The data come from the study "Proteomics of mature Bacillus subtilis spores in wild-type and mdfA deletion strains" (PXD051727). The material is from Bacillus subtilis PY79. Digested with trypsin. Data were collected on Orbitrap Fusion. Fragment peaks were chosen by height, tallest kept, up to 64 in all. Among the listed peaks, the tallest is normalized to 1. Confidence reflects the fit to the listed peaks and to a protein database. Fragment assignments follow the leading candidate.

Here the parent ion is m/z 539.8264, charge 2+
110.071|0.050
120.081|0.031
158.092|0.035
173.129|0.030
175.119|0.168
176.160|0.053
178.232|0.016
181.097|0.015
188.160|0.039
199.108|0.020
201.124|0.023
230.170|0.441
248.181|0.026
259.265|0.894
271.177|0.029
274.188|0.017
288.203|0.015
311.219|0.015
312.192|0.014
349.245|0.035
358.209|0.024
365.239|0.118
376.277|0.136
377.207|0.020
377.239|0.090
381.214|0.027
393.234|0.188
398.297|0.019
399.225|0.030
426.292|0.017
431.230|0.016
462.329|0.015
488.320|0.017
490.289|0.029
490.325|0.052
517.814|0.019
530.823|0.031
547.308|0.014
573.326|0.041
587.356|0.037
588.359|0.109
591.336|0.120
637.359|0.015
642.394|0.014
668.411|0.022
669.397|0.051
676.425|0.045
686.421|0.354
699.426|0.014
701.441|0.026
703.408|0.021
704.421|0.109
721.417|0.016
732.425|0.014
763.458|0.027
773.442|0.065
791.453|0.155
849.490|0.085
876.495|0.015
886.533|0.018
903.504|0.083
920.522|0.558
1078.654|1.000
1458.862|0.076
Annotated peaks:
| m/z | ion |
|---|---|
| 175.12 | y(1) |
| 288.20 | y(2) |
| 488.32 | y(4) |
| 686.42 | y(6) |
| 393.23 | b(1) |
| 490.29 | b(2) |
| 591.34 | b(3) |
| 704.42 | b(4) |
| 791.45 | b(5) |
| 158.09 | y(1)-17 |
| 271.18 | y(2)-17 |
| 358.21 | y(3)-17 |
| 668.41 | y(6)-18 |
| 669.40 | y(6)-17 |
| 573.33 | b(3)-18 |
| 773.44 | b(5)-18 |
| 886.53 | b(6)-18 |
| 365.24 | a(1) |
| 676.43 | a(4) |
| 763.46 | a(5) |
| 530.82 | parent-18^2 |
| 1078.65 | parent |
| 312.19 | int PTL |
| 399.23 | int PTLS |
| 230.17 | whole tag |
Top hit: [+229.1629]-YPTLSLR (99%)
Modified residues: a TMT 6/10/11-plex tag on the N-terminus | Calculated mass: 1077.6385 Da | Precursor error: -0.3 ppm | Explained intensity: 53% | Cleavages seen: 6 of 6 | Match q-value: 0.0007 | Precursor neutral mass: 1077.638 Da